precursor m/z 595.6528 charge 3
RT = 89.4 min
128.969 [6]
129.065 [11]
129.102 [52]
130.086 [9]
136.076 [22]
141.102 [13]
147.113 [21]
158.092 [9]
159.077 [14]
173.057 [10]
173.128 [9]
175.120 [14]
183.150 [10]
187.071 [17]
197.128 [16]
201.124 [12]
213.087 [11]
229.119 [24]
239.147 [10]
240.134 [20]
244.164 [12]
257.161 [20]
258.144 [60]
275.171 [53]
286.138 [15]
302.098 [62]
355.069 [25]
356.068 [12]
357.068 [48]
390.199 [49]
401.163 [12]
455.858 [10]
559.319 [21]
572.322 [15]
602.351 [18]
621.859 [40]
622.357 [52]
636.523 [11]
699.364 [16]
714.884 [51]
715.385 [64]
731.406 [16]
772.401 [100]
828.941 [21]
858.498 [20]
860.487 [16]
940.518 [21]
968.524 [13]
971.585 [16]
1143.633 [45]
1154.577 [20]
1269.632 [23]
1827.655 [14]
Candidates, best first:
1. GAIN[Deamidated]GEVGDLKQLVDQK (confident, 99%)
Modified residues: deamidation on N4
Mass error: +2.8 ppm
Protein's organism: Homo sapiens
Measured neutral mass: 1783.937 Da
Fragment ions:
b2: 129.065
y1-H2O: 129.102
y1-NH3: 130.086
y1: 147.113
internal-GE-CO: 159.077
internal-N[Deamidated]G: 173.057
internal-GE: 187.071
internal-IN[Deamidated]-CO: 201.124
internal-IN[Deamidated]: 229.119
y2-H2O: 257.161
y2-NH3: 258.144
y2: 275.171
internal-IN[Deamidated]G: 286.138
internal-N[Deamidated]GE: 302.098
y3: 390.199
internal-N[Deamidated]GEV: 401.163
y10++: 572.322
y5: 602.351
y11++: 621.859
y11++ isotope: 622.357
y13++: 714.884
y13++ isotope: 715.385
y14++: 772.401
y15++: 828.941
y7: 858.498
y8: 971.585
y10: 1143.633

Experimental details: Sample organism: Homo sapiens. Recorded for this sample: material: extracellular vesicles from monocyte-derived macrophages. Protease: trypsin. Precursors were fragmented using HCD.